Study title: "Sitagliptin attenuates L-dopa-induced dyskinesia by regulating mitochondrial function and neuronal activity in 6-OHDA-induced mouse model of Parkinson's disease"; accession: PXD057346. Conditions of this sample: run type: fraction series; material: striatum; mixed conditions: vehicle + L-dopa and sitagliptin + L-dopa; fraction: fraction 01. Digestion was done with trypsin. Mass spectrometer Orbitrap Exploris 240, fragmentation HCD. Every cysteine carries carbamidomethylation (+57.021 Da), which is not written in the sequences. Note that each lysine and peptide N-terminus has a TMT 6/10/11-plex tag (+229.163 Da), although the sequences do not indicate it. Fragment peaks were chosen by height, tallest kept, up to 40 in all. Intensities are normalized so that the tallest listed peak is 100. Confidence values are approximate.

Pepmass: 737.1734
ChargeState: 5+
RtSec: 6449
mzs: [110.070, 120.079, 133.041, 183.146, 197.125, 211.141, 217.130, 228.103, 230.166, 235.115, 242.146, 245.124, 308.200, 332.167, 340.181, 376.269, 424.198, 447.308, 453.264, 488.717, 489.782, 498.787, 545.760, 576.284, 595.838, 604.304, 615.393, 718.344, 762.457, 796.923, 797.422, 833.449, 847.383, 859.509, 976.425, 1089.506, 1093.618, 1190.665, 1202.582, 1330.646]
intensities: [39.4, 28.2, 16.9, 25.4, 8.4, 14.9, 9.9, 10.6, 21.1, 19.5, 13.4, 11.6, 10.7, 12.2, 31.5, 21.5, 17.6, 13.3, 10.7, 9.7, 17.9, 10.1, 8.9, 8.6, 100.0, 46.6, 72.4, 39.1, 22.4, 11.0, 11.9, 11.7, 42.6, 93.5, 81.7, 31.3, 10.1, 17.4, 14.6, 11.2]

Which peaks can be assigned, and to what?
376.269 y1 +K, 447.308 y2 +A, 615.393 y4 +PA, 308.200 y4²⁺, 762.457 y5 +F, 859.509 y6 +P, 498.787 y7²⁺ +H, 1093.618 y8 +P, 1190.665 y9 +P, 595.838 y9²⁺, 796.923 y13²⁺, 604.304 b4, 718.344 b5 +N, 847.383 b6 +E, 976.425 b7 +E, 1089.506 b8 +L, 1202.582 b9 +L, 1330.646 b10 +Q, 183.146 internal PL-CO, 211.141 internal PL, 217.130 internal FP-CO, 235.115 internal PH, 242.146 internal LQ, 245.124 internal FP, 332.167 internal PPH, 340.181 internal PLE, 453.264 internal PLEL, 576.284 internal PPHPF, 110.070 H immonium, 120.079 F immonium, 133.041 C(cam) immonium, 230.166 whole tag, 797.422 y13²⁺ iso1

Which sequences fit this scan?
{"ASTDNEELLQFPLELCSDSLPPHPFPAAK": "confident"}

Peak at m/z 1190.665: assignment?
m/z 1190.665 is y9: the last 9 residues (PPHPFPAAK), charge 1+.